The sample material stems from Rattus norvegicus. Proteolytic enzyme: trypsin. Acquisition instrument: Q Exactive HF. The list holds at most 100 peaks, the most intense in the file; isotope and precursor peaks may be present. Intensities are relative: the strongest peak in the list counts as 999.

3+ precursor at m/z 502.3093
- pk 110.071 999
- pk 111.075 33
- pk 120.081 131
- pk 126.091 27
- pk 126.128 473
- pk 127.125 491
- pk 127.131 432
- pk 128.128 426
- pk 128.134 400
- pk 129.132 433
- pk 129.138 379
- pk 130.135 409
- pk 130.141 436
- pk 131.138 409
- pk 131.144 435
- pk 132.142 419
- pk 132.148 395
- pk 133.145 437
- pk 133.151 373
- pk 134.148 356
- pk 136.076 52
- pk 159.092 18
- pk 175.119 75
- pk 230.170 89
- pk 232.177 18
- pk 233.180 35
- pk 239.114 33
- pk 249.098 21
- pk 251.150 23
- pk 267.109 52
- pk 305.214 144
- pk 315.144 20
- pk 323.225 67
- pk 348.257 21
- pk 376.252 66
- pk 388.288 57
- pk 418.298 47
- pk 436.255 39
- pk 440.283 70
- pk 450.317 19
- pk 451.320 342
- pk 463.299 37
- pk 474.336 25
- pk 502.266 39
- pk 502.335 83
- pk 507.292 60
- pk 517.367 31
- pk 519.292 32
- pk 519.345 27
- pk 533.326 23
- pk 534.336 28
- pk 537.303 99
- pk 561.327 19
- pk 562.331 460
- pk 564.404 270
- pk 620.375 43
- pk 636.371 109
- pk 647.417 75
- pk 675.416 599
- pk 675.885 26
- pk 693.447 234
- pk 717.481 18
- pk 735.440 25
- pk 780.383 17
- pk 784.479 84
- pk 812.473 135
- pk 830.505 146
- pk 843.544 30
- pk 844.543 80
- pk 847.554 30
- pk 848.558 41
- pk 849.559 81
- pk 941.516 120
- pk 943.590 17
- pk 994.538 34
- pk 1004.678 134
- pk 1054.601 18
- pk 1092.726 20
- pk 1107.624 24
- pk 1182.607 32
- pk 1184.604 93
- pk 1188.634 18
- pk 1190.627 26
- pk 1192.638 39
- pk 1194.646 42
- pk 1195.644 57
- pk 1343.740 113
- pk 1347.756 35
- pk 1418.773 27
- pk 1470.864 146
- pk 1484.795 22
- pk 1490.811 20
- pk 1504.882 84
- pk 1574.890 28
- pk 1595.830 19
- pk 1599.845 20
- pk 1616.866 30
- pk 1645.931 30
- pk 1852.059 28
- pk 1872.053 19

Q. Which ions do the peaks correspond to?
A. 451.320 -> y1, 564.404 -> y2, 693.447 -> y3, 830.505 -> y4, 943.590 -> y5, 562.331 -> b2, 675.416 -> b3, 812.473 -> b4, 941.516 -> b5, 1054.601 -> b6, 463.299 -> a1, 534.336 -> a2, 647.417 -> a3, 784.479 -> a4, 239.114 -> internal HE-CO, 249.098 -> internal HE-H2O, 251.150 -> internal LH, 267.109 -> internal HE, 110.071 -> H immonium, 159.092 -> W immonium, 305.214 -> whole tag, 126.128 -> tag reporter, 127.125 -> tag reporter, 127.131 -> tag reporter, 128.128 -> tag reporter, 128.134 -> tag reporter, 129.132 -> tag reporter, 129.138 -> tag reporter, 130.135 -> tag reporter, 130.141 -> tag reporter, 131.138 -> tag reporter, 131.144 -> tag reporter, 132.142 -> tag reporter, 132.148 -> tag reporter, 133.145 -> tag reporter, 133.151 -> tag reporter, 134.148 -> tag reporter, 111.075 -> H immonium+i

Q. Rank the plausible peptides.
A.
1. [TMTpro]-WALHELK[TMTpro]	0.98

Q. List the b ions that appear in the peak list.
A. b2, b3, b4, b5 and b6.